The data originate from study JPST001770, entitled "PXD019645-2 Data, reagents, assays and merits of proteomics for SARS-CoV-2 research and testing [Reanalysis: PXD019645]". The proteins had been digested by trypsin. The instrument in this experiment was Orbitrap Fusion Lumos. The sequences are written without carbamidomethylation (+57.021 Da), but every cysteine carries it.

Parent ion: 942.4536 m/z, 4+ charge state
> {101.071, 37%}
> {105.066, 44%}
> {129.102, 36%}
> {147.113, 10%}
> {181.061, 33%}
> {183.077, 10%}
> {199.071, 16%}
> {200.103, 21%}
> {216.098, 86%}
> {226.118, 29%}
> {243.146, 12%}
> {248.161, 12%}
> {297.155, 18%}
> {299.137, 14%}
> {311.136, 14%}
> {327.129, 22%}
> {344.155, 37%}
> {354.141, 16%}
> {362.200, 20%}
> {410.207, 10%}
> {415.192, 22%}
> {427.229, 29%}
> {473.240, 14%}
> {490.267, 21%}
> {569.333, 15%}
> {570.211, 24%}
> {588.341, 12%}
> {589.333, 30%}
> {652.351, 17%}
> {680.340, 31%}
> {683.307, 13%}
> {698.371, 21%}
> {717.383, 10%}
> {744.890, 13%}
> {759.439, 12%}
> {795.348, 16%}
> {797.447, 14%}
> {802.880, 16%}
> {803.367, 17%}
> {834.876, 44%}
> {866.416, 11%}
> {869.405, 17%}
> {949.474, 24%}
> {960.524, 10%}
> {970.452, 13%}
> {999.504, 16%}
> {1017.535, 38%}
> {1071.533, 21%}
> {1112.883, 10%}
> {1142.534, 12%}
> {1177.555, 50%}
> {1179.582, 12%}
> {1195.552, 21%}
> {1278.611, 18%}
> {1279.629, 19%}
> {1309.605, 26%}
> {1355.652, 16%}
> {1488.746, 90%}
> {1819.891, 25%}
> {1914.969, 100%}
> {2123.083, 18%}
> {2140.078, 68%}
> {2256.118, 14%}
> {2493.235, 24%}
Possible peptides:
#1 SQQAQDTSVISEHTDPQPSNKPLTCGGGSGIVQNTK (fairly high)
Modified residues: only the fixed ones
Mass error: -0.3 ppm
Backbone bonds with an ion: 17 of 35
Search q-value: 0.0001
Observed mass: 3765.785 Da
Residues the ladder does not order: S1-Q2, Q5-E12, H13-D15, P16-Q17, P18-K21, P22-L23, G27-S29, G30-I31
Fragment annotation: immonium Q (101.071), y1-H2O (129.102), y1 (147.113), b2-NH3 (199.071), internal QA (200.103), b2 (216.098), internal PQ (226.118), internal NK (243.146), y2 (248.161), internal PSN (299.137), b3-NH3 (327.129), b3 (344.155), internal SEH (354.141), y3 (362.200), internal PQPS (410.207), b4 (415.192), internal PSNK (427.229), y4-NH3 (473.240), y4 (490.267), y5 (589.333), y15^2+ (744.890), y7 (759.439), y19-NH3^2+ (949.474), y10 (960.524), y11-H2O (999.504), y11 (1017.535), y12 (1177.555), y13 (1278.611), y15 (1488.746), y19 (1914.969), y21-NH3 (2123.083), y21 (2140.078), y24 (2493.235)